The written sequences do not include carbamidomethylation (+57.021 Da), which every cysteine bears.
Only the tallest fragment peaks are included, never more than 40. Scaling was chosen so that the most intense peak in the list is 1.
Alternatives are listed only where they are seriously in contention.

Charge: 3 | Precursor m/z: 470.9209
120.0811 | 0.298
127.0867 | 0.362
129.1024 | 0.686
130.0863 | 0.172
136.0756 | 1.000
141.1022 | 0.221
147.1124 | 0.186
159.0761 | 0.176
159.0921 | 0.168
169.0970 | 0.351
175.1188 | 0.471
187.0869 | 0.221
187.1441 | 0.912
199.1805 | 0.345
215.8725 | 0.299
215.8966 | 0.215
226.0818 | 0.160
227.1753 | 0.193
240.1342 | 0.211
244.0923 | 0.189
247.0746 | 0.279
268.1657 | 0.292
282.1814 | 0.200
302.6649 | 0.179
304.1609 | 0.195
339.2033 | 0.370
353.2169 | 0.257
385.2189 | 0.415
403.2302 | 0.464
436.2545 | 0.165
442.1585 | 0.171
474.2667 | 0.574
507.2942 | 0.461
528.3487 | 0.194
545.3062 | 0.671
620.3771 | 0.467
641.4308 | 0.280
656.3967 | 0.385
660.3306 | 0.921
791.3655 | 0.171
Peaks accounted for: 175.1188: y1, 304.1609: y2, 403.2302: y3, 474.2667: y4, 545.3062: y5, 660.3306: y6, 791.3655: y7, 169.0970: b2, 268.1657: b3, 339.2033: b4, 436.2545: b5, 507.2942: b6, 620.3771: b7, 385.2189: y3-H2O, 141.1022: a2, 240.1342: int(APA), 247.0746: int(MD), 282.1814: int(PAL), 353.2169: int(APAL)
Best candidate: APVAPALMDAAVER (0.98)
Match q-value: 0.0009
Source protein: Carbonic anhydrase (LOC100834303, A0A0Q3ISW1)
Position in protein: 49-62
Measured neutral mass: 1409.741 Da
Order taken from the database: A1-P2

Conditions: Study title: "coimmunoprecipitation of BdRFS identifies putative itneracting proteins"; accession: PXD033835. Origin (species): Brachypodium distachyon. Conditions of this sample: material: leaf; health: healthy; extract: co-immunoprecipitation eluate, in-gel trypsin digest. Protease for the digest: trypsin. Mass spectrometer: Q Exactive HF. Fragmentation method: HCD.